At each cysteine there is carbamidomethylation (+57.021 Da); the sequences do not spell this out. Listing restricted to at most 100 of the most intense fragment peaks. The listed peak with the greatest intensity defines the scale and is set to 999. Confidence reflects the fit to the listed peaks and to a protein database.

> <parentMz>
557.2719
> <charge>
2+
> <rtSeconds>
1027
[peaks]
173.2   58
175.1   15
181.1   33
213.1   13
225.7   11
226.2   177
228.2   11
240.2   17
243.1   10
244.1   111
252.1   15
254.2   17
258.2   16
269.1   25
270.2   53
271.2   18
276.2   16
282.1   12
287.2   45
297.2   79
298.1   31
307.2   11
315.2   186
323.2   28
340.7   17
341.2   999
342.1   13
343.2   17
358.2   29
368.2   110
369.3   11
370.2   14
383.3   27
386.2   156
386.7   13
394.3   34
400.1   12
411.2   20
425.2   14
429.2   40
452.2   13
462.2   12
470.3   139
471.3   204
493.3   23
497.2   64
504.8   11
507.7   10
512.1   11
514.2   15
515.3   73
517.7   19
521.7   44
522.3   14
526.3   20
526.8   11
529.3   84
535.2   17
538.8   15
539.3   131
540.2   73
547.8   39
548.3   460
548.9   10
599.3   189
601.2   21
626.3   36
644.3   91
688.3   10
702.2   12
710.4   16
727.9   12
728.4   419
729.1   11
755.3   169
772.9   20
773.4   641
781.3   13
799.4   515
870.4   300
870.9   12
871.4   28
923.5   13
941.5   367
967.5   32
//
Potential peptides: {"ATAAAEEEPPK": 0.99}
PTMs: none | Chemical formula: C47H76N12O19 | Calculated monoisotopic mass: 1112.5350 Da | Explained intensity: 82% | Cleavages seen: 9 of 10 | Protein: Sugar phosphate transporter domain-containing protein (AB1Y20_015494, A0AB34JY24) | Species: Prymnesium parvum | Measured neutral mass: 1112.529 Da | Cleavage: one end was not made by the enzyme | Order taken from the database: none
Ion assignments: b_2 = 173.2; b_3-H2O or y_2-H2O = 226.2; b_3 or y_2 = 244.1; a_4 = 287.2; b_4-H2O = 297.2; b_4 = 315.2; y_3-H2O = 323.2; y_3 = 341.2; a_5 = 358.2; b_5-H2O = 368.2; b_5-H2O iso1 = 369.3; b_5 = 386.2; y_4 = 470.3; y_9++ = 471.3; b_6-H2O = 497.2; b_6 = 515.3; y_10++ = 521.7; parent-H2O++ = 548.3; y_5 = 599.3; b_7-H2O = 626.3; b_7 = 644.3; y_6 = 728.4; b_8-H2O = 755.3; b_8 = 773.4; y_7 = 799.4; y_8 = 870.4; y_9 = 941.5; b_10 = 967.5

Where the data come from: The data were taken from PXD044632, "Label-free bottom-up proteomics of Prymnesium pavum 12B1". Organism(s): Prymnesium parvum. The sample: strain: 12B1; material: lyophilized cell pellet; extract: tryptic peptides (urea/SDS lysate). Enzymatic digestion was performed using trypsin. Precursors were fragmented using CID; instrument: Orbitrap Fusion. MS2 resolution: low (0.5 m/z tolerance).